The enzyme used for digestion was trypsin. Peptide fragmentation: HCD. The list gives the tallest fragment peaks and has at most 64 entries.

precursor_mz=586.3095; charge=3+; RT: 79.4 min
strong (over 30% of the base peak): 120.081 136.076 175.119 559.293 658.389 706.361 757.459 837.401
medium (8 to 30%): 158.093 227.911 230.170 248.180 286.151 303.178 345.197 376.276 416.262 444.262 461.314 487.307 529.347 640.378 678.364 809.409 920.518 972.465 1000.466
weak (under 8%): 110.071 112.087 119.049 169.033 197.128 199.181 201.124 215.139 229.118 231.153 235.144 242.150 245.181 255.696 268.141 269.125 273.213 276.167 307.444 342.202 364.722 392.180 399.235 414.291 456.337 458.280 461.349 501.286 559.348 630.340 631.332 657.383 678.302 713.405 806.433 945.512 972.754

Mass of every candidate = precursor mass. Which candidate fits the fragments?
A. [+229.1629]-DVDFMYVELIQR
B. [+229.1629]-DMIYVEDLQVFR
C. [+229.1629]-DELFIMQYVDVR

Candidate A, [+229.1629]-DVDFMYVELIQR. Matched b and y ion counts: 13 for A, 2 for B and 2 for C.

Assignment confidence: high
Fragment assignments:
175.119 y1+
303.178 y2+
416.262 y3+
529.347 y4+
658.389 y5+
757.459 y6+
920.518 y7+
345.197 b1+
444.262 b2+
559.293 b3+
706.361 b4+
837.401 b5+
1000.466 b6+
158.093 y1-NH3+
286.151 y2-NH3+
399.235 y3-NH3+
640.378 y5-H2O+
678.364 a4+
809.409 a5+
972.465 a6+
201.124 internal-VE-CO
229.118 internal-VE
242.150 internal-IQ
342.202 internal-VEL
392.180 internal-YVE
112.087 R-NH3 immonium
120.081 F immonium
136.076 Y immonium
230.170 intact tag